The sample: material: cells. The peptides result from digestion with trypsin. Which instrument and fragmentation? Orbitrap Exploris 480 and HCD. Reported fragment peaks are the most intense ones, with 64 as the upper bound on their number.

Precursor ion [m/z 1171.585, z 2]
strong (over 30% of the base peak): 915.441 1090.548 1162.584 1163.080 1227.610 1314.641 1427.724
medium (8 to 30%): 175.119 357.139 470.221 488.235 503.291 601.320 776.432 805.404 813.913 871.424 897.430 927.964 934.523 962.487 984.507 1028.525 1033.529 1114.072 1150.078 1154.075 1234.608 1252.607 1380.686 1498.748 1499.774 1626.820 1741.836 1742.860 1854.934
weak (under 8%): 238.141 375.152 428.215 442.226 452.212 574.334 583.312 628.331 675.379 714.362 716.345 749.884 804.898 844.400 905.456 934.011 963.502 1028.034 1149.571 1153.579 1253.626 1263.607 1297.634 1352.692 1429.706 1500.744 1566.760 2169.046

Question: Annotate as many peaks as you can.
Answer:
  175.119 y_1 +R
  503.291 y_4 +TQV
  574.334 y_5 +A
  675.379 y_6 +T
  776.432 y_7 +T
  905.456 y_8 +E
  962.487 y_9 +G
  1033.529 y_10 +A
  1090.548 y_11 +G
  1227.610 y_12 +H
  1314.641 y_13 +S
  1427.724 y_14 +I
  714.362 y_14^2+
  1498.748 y_15 +A
  749.884 y_15^2+
  1626.820 y_16 +Q
  813.913 y_16^2+
  1741.836 y_17 +D
  871.424 y_17^2+
  1854.934 y_18 +L
  927.964 y_18^2+
  984.507 y_19^2+ +L
  1028.034 y_20^2+ +S
  1114.072 y_22^2+ +AT
  375.152 b_4
  488.235 b_5 +L
  601.320 b_6 +L
  716.345 b_7 +D
  844.400 b_8 +Q
  915.441 b_9 +A
  1028.525 b_10 +I
  1252.607 b_12 +SH
  1380.686 b_14 +GA
  1566.760 b_16 +GE
  1297.634 y_13-NH3
  804.898 y_16-H2O^2+
  805.404 y_16-NH3^2+
  357.139 b_4-H2O
  470.221 b_5-H2O
  583.312 b_6-H2O
  897.430 b_9-H2O
  1234.608 b_12-H2O
  1162.584 precursor-H2O^2+
  1163.080 precursor-NH3^2+
  428.215 LDQA internal

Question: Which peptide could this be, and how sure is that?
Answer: {"DATSLLDQAISHGAGETTATQVR": "confident, 99%"}

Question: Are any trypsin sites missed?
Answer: No missed cleavages.